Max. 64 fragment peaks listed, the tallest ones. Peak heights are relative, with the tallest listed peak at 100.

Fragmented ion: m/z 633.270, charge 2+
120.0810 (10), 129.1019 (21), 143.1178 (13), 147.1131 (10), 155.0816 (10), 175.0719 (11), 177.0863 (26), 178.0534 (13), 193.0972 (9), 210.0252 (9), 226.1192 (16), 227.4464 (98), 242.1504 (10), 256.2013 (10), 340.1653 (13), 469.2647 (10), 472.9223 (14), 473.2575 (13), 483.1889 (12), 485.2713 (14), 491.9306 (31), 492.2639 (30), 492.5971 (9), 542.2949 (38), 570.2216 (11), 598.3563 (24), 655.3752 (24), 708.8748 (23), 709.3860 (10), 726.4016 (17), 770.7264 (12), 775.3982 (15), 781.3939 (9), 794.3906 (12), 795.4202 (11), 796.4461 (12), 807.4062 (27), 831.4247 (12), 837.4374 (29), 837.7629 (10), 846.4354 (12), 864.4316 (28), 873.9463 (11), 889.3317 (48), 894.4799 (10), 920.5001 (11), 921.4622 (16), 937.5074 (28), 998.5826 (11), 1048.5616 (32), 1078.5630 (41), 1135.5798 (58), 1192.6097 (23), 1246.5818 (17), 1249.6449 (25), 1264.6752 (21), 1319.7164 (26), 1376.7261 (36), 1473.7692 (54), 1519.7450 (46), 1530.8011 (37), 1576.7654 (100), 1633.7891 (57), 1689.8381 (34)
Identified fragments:
177.0863 → y2
483.1889 → b3
570.2216 → b4
889.3317 → b7
193.0972 → a1
340.1653 → a2
120.0810 → imm(F)
Hits: {"(cam)-YFDSFGDLSSA": "speculative", "YFD(cam)SFGDLSSA": "speculative"}
Too few site-determining ions to place the modification firmly.
Neutral mass: 1264.525 Da

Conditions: The biological source of the sample is Mus musculus. Sample conditions: strain: C57BL/6; material: bone marrow; method: proteomics LC-MS/MS, Orbitrap Exploris 240. Enzymatic digestion was performed using trypsin.